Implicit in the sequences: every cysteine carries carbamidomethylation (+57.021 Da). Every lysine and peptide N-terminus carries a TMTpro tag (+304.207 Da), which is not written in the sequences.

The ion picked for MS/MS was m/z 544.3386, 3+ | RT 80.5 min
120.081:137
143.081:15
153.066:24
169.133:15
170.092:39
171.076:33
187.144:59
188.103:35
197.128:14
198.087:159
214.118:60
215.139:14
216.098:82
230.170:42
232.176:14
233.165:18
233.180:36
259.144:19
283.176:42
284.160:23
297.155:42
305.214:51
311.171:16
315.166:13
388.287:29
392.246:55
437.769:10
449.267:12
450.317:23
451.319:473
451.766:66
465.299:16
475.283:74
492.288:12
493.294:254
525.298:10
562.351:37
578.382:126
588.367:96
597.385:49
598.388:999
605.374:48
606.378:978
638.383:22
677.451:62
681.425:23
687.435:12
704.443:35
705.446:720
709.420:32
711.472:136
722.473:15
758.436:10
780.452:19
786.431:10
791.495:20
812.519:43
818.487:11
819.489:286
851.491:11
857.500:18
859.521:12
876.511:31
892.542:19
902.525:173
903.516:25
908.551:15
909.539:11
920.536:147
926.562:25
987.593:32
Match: STLVNTLFK
Reliability: secure
Alternative assignments: none
Chemical formula: C63[13C]14H129N13[15N]4O20
Calculated monoisotopic mass: 1629.9951 Da
Error: -0.7 ppm
Share of listed intensity explained: 86%
Bond coverage: 8 of 8
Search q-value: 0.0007
Residues the ladder does not order: none
Labelled peaks:
y2 598.388
b3 606.378
b4 705.446
y1 451.319
b5 819.489
b2 493.294
b6-H2O 902.525
int. NT-H2O 198.087
b6 920.536
F immonium 120.081
y3 711.472
a3 578.382
b3-H2O 588.367
int. NT 216.098
b2-H2O 475.283
a4 677.451
int. VN 214.118
int. TL-CO 187.144
b1 392.246
cleaved tag 305.214
y4 812.519
int. VNT-H2O 297.155
int. NT-CO 188.103
b6-NH3 903.516
y5 926.562
a5 791.495
a6 892.542
a2 465.299
y5-H2O 908.551
int. TL-H2O 197.128
int. TL 215.139
int. VNT 315.166
b4-H2O 687.435
y5-NH3 909.539

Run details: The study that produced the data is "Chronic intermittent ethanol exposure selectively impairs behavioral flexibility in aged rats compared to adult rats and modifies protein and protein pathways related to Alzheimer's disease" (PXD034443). The sample under study is from Rattus norvegicus. Experimental condition: material: hippocampus; time: aged (70 weeks old at start); tmt mix: ethanol gavage and water gavage rats; fraction: 22. The enzyme used for digestion was trypsin. Spectra from Q Exactive HF.